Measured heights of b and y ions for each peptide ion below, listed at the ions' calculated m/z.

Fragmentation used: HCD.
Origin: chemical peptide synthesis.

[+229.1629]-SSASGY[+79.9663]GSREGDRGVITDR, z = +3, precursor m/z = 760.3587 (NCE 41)
175.119|100% "y1"
290.146|7% "y2"
317.202|19% "b1"
391.194|4% "y3"
404.234|8% "b2"
408.738|7% "y7^2+"
475.271|11% "b3"
494.762|7% "y9^2+"
504.278|3% "y4"
562.303|6% "b4"
581.758|5% "b9^2+"
619.325|13% "b5"
660.367|16% "y6"
732.304|12% "b12^2+"
862.355|4% "b6"
995.465|7% "b17^2+"
1052.979|3% "b18^2+"

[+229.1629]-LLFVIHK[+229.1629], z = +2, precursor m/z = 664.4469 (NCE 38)
343.254|84% "b1"
376.276|83% "y1"
456.338|66% "b2"
493.323|4% "y6^2+"
513.335|100% "y2"
603.407|74% "b3"
626.419|58% "y3"
702.475|62% "b4"
725.487|30% "y4"
815.559|43% "b5"
872.556|31% "y5"
952.618|11% "b6"
985.640|26% "y6"

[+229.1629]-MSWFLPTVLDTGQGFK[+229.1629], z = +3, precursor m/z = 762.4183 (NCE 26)
354.716|7% "y4^2+"
376.276|39% "y1"
523.344|20% "y2"
580.366|72% "y3"
696.390|18% "y11^2+"
708.424|22% "y4"
765.446|39% "y5"
781.390|30% "b4"
866.493|22% "y6"
894.474|100% "b5"
981.520|33% "y7"
1092.575|11% "b7"
1094.604|24% "y8"
1191.643|17% "b8"
1304.727|8% "b9"
1391.773|7% "y11"

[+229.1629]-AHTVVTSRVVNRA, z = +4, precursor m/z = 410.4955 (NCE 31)
219.637|17% "b2^2+"
270.161|18% "b3^2+"
301.207|17% "b1"
319.695|2% "b4^2+"
360.199|2% "y3"
369.229|1% "b5^2+"
401.238|5% "y7^2+"
438.266|33% "b2"
451.762|35% "y8^2+"
459.267|6% "y4"
501.296|100% "y9^2+"
539.314|7% "b3"
541.319|2% "b8^2+"
550.830|41% "y10^2+"
558.336|5% "y5"
601.354|16% "y11^2+"

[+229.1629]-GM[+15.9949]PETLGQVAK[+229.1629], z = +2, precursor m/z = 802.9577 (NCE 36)
287.192|44% "b1"
376.276|88% "y1"
434.227|56% "b2"
447.313|88% "y2"
546.381|50% "y3"
586.348|6% "y9^2+"
660.322|12% "b4"
674.440|19% "y4"
731.461|100% "y5"
761.370|12% "b5"
844.545|44% "y6"
874.454|12% "b6"
945.593|38% "y7"
1059.534|12% "b8"
1158.603|6% "b9"
1171.688|94% "y9"

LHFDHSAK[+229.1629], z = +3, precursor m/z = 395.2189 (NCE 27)
224.160|4% "y2^2+"
251.150|78% "b2"
267.676|6% "y3^2+"
325.656|35% "b5^2+"
336.206|53% "y4^2+"
369.172|18% "b6^2+"
376.276|76% "y1"
393.719|18% "y5^2+"
398.219|4% "b3"
447.313|89% "y2"
467.253|100% "y6^2+"
513.246|17% "b4"
534.345|76% "y3"
535.783|57% "y7^2+"
650.305|4% "b5"
671.404|7% "y4"
786.431|4% "y5"

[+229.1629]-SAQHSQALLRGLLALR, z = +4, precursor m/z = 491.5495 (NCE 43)
175.119|76% "y1"
288.203|9% "y2"
317.202|41% "b1"
327.182|10% "b4^2+"
359.240|12% "y3"
370.698|9% "b5^2+"
388.239|74% "b2"
399.769|2% "y7^2+"
434.727|7% "b6^2+"
456.311|2% "y8^2+"
460.263|1% "b11^3+"
470.246|11% "b7^2+"
472.324|16% "y4"
512.853|5% "y9^2+"
516.298|100% "b3"
526.788|2% "b8^2+"
548.372|11% "y10^2+"
585.408|8% "y5"
612.401|11% "y11^2+"
642.430|31% "y6"
653.357|3% "b4"
655.917|21% "y12^2+"
724.446|5% "y13^2+"
740.389|2% "b5"
746.433|3% "b12^2+"

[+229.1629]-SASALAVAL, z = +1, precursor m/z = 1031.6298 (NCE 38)
203.139|1% "y2"
317.202|19% "b1"
388.239|22% "b2"
475.271|54% "b3"
546.308|100% "b4"
659.393|96% "b5"
730.430|88% "b6"
829.498|22% "b7"
900.535|5% "b8"

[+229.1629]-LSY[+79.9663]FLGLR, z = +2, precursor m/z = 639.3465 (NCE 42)
175.119|100% "y1"
288.203|14% "y2"
343.254|35% "b1"
345.224|29% "y3"
430.286|25% "b2"
458.309|9% "y4"
605.377|9% "y5"
673.316|30% "b3"
820.384|44% "b4"
848.407|4% "y6"
933.468|12% "b5"
935.439|18% "y7"
990.490|20% "b6"

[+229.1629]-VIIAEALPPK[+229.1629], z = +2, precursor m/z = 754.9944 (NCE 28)
329.239|15% "b1"
376.276|14% "y1"
442.323|16% "b2"
473.328|6% "y2"
555.407|14% "b3"
570.381|100% "y3"
626.444|9% "b4"
683.465|13% "y4"
826.524|25% "b6"
883.545|6% "y6"
939.608|49% "b7"
954.582|7% "y7"
1067.666|5% "y8"
1180.750|4% "y9"

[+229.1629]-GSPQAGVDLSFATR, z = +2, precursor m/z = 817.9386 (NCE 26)
175.119|19% "y1"
276.167|2% "y2"
287.192|12% "b1"
347.204|3% "y3"
374.224|55% "b2"
494.272|2% "y4"
581.304|5% "y5"
599.335|13% "b4"
631.330|6% "y12^2+"
670.372|14% "b5"
674.846|2% "y13^2+"
694.388|100% "y6"
727.394|7% "b6"
809.415|54% "y7"
826.462|13% "b7"
908.484|3% "y8"
941.489|89% "b8"
965.505|16% "y9"
1036.542|9% "y10"
1054.573|9% "b9"
1141.605|7% "b10"
1164.601|3% "y11"
1261.654|47% "y12"
1348.686|7% "y13"
1359.711|7% "b12"
1460.758|8% "b13"